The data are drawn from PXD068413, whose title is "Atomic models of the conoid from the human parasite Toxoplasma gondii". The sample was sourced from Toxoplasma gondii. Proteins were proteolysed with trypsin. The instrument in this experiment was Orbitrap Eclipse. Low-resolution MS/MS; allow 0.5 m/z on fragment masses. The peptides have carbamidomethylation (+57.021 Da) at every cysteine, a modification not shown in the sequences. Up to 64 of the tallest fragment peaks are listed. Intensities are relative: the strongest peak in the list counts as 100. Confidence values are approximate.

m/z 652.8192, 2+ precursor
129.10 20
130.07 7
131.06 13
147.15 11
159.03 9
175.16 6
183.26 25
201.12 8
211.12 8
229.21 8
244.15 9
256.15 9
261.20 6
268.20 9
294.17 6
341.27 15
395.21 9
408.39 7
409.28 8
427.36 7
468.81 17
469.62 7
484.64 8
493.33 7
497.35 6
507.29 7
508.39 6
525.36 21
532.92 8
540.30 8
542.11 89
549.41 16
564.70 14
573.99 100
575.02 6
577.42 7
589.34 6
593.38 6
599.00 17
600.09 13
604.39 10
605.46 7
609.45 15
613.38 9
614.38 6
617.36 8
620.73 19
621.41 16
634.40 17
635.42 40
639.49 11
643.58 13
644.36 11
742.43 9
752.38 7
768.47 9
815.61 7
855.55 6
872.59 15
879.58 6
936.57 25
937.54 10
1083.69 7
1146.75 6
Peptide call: SAPIGHEAFTM[+15.9949]K (0.99)
Mods: oxidation on M11; Molecular formula: C57H89N15O18S; Calculated mass: 1303.6231 Da; Intensity explained: 48%; Cleavages seen: 11 of 11; Protein: Transmembrane protein (TGME49_225320, S8GF26); Organism: Toxoplasma gondii; Neutral mass: 1303.624 Da
Fragment annotation:
129.10  y1-H2O
131.06  a2
147.15  y1
159.03  b2
256.15  b3
294.17  y2
341.27  a4
395.21  y3
408.39  b5-H2O
409.28  b5-NH3
468.81  y8^2
525.36  y9^2 or y4-NH3
542.11  y4
573.99  y10^2
609.45  y11^2
613.38  y5
742.43  y6
879.58  y7
936.57  y8
937.54  y8 isotope
1146.75  y10